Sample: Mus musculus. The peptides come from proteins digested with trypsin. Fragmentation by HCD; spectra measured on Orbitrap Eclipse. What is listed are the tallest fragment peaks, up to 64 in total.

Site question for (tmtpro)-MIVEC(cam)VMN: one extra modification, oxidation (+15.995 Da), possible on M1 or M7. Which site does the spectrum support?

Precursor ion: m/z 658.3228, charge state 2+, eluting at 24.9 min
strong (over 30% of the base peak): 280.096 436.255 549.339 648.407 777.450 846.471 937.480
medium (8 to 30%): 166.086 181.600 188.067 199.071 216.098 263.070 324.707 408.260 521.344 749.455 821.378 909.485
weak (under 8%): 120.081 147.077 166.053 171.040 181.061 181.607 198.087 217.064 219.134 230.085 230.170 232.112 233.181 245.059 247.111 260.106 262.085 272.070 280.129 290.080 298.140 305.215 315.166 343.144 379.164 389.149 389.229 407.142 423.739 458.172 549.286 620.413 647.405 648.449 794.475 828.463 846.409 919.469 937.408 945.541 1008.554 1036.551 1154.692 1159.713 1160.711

Site: M7. Peptide: (tmtpro)-MIVEC(cam)VM(ox)N. M7 fits b2 at 549.339, b3 at 648.407 and b4 at 777.450; the alternative, M1, fails to.

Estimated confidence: 99%
Interpreted peaks: 216.098 -> y2-CH4SO | 232.112 -> internal C(cam)V-CO | 247.111 -> internal VM(ox) | 260.106 -> internal C(cam)V | 262.085 -> y2-H2O | 263.070 -> y2-NH3 | 272.070 -> internal EC(cam)-H2O | 280.096 -> y2 | 290.080 -> internal EC(cam) | 305.215 -> cleaved tag | 315.166 -> y3-CH4SO | 379.164 -> y3 | 389.149 -> internal VEC(cam) | 407.142 -> internal C(cam)VM(ox) | 408.260 -> a1 | 436.255 -> b1 | 521.344 -> a2 | 549.339 -> b2 | 620.413 -> a3 | 648.407 -> b3 | 749.455 -> a4 | 777.450 -> b4 | 909.485 -> a5 | 919.469 -> b5-H2O | 937.480 -> b5 | 1008.554 -> a6 | 1036.551 -> b6